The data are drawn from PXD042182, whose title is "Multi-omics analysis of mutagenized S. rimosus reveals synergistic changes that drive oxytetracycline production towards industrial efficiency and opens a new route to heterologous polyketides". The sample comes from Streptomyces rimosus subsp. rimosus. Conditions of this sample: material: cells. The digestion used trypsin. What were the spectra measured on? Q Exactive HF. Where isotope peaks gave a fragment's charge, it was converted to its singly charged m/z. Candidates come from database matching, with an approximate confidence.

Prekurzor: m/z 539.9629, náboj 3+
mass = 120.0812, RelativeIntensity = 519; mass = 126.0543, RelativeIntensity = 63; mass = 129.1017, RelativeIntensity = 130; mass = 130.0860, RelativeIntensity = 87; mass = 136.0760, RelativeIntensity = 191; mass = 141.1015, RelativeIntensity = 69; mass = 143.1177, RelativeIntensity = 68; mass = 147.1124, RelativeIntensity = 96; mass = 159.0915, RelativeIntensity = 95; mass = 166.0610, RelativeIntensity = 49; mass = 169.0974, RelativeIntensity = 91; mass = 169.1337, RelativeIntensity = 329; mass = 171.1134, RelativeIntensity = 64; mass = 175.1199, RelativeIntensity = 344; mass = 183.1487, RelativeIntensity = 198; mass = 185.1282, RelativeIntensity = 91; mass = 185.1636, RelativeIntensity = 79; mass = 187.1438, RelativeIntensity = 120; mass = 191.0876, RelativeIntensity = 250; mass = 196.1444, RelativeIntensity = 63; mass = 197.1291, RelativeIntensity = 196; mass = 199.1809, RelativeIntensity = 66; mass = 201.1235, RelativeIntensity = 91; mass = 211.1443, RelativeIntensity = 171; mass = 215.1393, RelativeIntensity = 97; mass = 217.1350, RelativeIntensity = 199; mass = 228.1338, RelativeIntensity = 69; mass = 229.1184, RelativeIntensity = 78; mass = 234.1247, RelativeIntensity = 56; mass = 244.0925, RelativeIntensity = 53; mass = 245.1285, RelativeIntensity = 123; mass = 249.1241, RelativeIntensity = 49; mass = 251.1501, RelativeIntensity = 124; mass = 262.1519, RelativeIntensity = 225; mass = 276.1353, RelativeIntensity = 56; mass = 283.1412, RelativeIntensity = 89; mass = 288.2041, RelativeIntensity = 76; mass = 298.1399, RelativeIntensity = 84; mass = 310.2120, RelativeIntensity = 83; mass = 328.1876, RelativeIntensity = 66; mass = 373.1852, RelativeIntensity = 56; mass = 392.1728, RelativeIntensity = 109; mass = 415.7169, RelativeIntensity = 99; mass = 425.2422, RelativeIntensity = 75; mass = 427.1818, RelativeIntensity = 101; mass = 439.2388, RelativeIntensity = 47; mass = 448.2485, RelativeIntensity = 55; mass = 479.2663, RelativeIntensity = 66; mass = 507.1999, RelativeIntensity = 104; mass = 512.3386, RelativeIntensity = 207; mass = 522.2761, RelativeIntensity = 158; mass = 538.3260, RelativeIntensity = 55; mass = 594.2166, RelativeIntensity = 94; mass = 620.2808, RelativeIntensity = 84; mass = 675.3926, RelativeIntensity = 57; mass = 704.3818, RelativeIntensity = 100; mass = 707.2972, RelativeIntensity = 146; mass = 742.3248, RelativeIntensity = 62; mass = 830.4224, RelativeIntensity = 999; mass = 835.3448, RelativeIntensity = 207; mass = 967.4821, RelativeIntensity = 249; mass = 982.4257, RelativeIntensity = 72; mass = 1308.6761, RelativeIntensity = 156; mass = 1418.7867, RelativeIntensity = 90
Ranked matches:
- IPVLDLHPLIDC[Carbamidomethyl]GR	99%
Modified residues: carbamidomethylation on C12 | Monoisotopic mass: 1616.8708 Da | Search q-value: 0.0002 | Organism: Streptomyces rimosus | Precursor neutral mass: 1616.867 Da | Order not fixed by the main ion series: I1-P2, L4-D5, P8-L9, C12-G13
What each peak is:
mass = 120.0812, RelativeIntensity = 519, assignment = ?; mass = 126.0543, RelativeIntensity = 63, assignment = ?; mass = 129.1017, RelativeIntensity = 130, assignment = ?; mass = 130.0860, RelativeIntensity = 87, assignment = ?; mass = 136.0760, RelativeIntensity = 191, assignment = ?; mass = 141.1015, RelativeIntensity = 69, assignment = ?; mass = 143.1177, RelativeIntensity = 68, assignment = ?; mass = 147.1124, RelativeIntensity = 96, assignment = ?; mass = 159.0915, RelativeIntensity = 95, assignment = ?; mass = 166.0610, RelativeIntensity = 49, assignment = ?; mass = 169.0974, RelativeIntensity = 91, assignment = ?; mass = 169.1337, RelativeIntensity = 329, assignment = ?; mass = 171.1134, RelativeIntensity = 64, assignment = ?; mass = 175.1199, RelativeIntensity = 344, assignment = y1; mass = 183.1487, RelativeIntensity = 198, assignment = a2; mass = 185.1282, RelativeIntensity = 91, assignment = ?; mass = 185.1636, RelativeIntensity = 79, assignment = ?; mass = 187.1438, RelativeIntensity = 120, assignment = ?; mass = 191.0876, RelativeIntensity = 250, assignment = ?; mass = 196.1444, RelativeIntensity = 63, assignment = ?; mass = 197.1291, RelativeIntensity = 196, assignment = ?; mass = 199.1809, RelativeIntensity = 66, assignment = ?; mass = 201.1235, RelativeIntensity = 91, assignment = ?; mass = 211.1443, RelativeIntensity = 171, assignment = b2; mass = 215.1393, RelativeIntensity = 97, assignment = ?; mass = 217.1350, RelativeIntensity = 199, assignment = ?; mass = 228.1338, RelativeIntensity = 69, assignment = ?; mass = 229.1184, RelativeIntensity = 78, assignment = ?; mass = 234.1247, RelativeIntensity = 56, assignment = ?; mass = 244.0925, RelativeIntensity = 53, assignment = ?; mass = 245.1285, RelativeIntensity = 123, assignment = ?; mass = 249.1241, RelativeIntensity = 49, assignment = ?; mass = 251.1501, RelativeIntensity = 124, assignment = ?; mass = 262.1519, RelativeIntensity = 225, assignment = ?; mass = 276.1353, RelativeIntensity = 56, assignment = ?; mass = 283.1412, RelativeIntensity = 89, assignment = ?; mass = 288.2041, RelativeIntensity = 76, assignment = ?; mass = 298.1399, RelativeIntensity = 84, assignment = ?; mass = 310.2120, RelativeIntensity = 83, assignment = b3; mass = 328.1876, RelativeIntensity = 66, assignment = int. VLD; mass = 373.1852, RelativeIntensity = 56, assignment = ?; mass = 392.1728, RelativeIntensity = 109, assignment = y3; mass = 415.7169, RelativeIntensity = 99, assignment = y7²⁺; mass = 425.2422, RelativeIntensity = 75, assignment = int. PVLD; mass = 427.1818, RelativeIntensity = 101, assignment = ?; mass = 439.2388, RelativeIntensity = 47, assignment = ?; mass = 448.2485, RelativeIntensity = 55, assignment = ?; mass = 479.2663, RelativeIntensity = 66, assignment = int. LDLH; mass = 507.1999, RelativeIntensity = 104, assignment = y4; mass = 512.3386, RelativeIntensity = 207, assignment = ?; mass = 522.2761, RelativeIntensity = 158, assignment = ?; mass = 538.3260, RelativeIntensity = 55, assignment = b5; mass = 594.2166, RelativeIntensity = 94, assignment = ?; mass = 620.2808, RelativeIntensity = 84, assignment = y5; mass = 675.3926, RelativeIntensity = 57, assignment = ?; mass = 704.3818, RelativeIntensity = 100, assignment = y12²⁺; mass = 707.2972, RelativeIntensity = 146, assignment = ?; mass = 742.3248, RelativeIntensity = 62, assignment = ?; mass = 830.4224, RelativeIntensity = 999, assignment = y7; mass = 835.3448, RelativeIntensity = 207, assignment = ?; mass = 967.4821, RelativeIntensity = 249, assignment = y8; mass = 982.4257, RelativeIntensity = 72, assignment = ?; mass = 1308.6761, RelativeIntensity = 156, assignment = y11; mass = 1418.7867, RelativeIntensity = 90, assignment = ?